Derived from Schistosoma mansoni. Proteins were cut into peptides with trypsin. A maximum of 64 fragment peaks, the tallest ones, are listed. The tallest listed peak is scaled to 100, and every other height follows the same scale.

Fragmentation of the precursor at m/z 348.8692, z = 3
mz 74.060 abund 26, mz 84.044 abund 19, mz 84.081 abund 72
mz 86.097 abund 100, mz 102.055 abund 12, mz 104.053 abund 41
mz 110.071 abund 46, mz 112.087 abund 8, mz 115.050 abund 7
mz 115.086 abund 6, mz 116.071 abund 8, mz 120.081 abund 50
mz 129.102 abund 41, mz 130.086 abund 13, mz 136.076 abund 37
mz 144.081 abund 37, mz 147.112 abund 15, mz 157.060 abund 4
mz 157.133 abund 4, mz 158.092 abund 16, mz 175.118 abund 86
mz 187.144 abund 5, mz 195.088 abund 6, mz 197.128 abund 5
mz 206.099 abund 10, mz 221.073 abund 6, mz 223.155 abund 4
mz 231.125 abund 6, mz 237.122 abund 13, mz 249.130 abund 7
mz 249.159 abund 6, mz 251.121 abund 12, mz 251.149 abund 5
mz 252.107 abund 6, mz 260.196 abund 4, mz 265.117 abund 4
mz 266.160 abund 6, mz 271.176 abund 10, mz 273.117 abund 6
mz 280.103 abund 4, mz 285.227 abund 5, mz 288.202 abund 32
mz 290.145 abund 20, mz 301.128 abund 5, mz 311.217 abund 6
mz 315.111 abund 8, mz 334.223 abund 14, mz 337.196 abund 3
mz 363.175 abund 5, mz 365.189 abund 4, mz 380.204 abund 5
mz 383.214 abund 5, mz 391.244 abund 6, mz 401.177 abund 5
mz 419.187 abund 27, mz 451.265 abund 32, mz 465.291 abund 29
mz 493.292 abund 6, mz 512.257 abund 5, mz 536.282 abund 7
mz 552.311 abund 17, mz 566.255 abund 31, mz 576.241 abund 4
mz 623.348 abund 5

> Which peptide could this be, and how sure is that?
KHGGITYLR
Est. probability: 99%
Alternative assignments: none found

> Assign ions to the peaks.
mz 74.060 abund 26 Imm-T, mz 84.044 abund 19 none, mz 84.081 abund 72 Imm-K-NH3
mz 86.097 abund 100 Imm-L/I, mz 102.055 abund 12 none, mz 104.053 abund 41 none
mz 110.071 abund 46 Imm-H, mz 112.087 abund 8 Imm-R-NH3, mz 115.050 abund 7 none
mz 115.086 abund 6 none, mz 116.071 abund 8 none, mz 120.081 abund 50 none
mz 129.102 abund 41 none, mz 130.086 abund 13 none, mz 136.076 abund 37 Imm-Y
mz 144.081 abund 37 none, mz 147.112 abund 15 none, mz 157.060 abund 4 none
mz 157.133 abund 4 none, mz 158.092 abund 16 y1-NH3, mz 175.118 abund 86 y1
mz 187.144 abund 5 none, mz 195.088 abund 6 none, mz 197.128 abund 5 none
mz 206.099 abund 10 none, mz 221.073 abund 6 none, mz 223.155 abund 4 none
mz 231.125 abund 6 none, mz 237.122 abund 13 none, mz 249.130 abund 7 none
mz 249.159 abund 6 none, mz 251.121 abund 12 none, mz 251.149 abund 5 none
mz 252.107 abund 6 internal HGG, mz 260.196 abund 4 none, mz 265.117 abund 4 none
mz 266.160 abund 6 b2, mz 271.176 abund 10 y2-NH3, mz 273.117 abund 6 none
mz 280.103 abund 4 none, mz 285.227 abund 5 none, mz 288.202 abund 32 y2
mz 290.145 abund 20 none, mz 301.128 abund 5 none, mz 311.217 abund 6 none
mz 315.111 abund 8 none, mz 334.223 abund 14 none, mz 337.196 abund 3 none
mz 363.175 abund 5 b4-NH3, mz 365.189 abund 4 internal HGGI, mz 380.204 abund 5 b4
mz 383.214 abund 5 none, mz 391.244 abund 6 none, mz 401.177 abund 5 none
mz 419.187 abund 27 none, mz 451.265 abund 32 y3, mz 465.291 abund 29 a5
mz 493.292 abund 6 b5, mz 512.257 abund 5 none, mz 536.282 abund 7 none
mz 552.311 abund 17 y4, mz 566.255 abund 31 none, mz 576.241 abund 4 none
mz 623.348 abund 5 none

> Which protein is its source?
glutamine--tRNA ligase (A0A5K4FFE7), residues 78 to 86 (other genes whose proteins hold it: 1).

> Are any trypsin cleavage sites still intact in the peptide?
The sequence shows 1: after K1.

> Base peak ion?
The signal at m/z 86.097 corresponds to Imm-L/I, namely the immonium ion of leucine or isoleucine.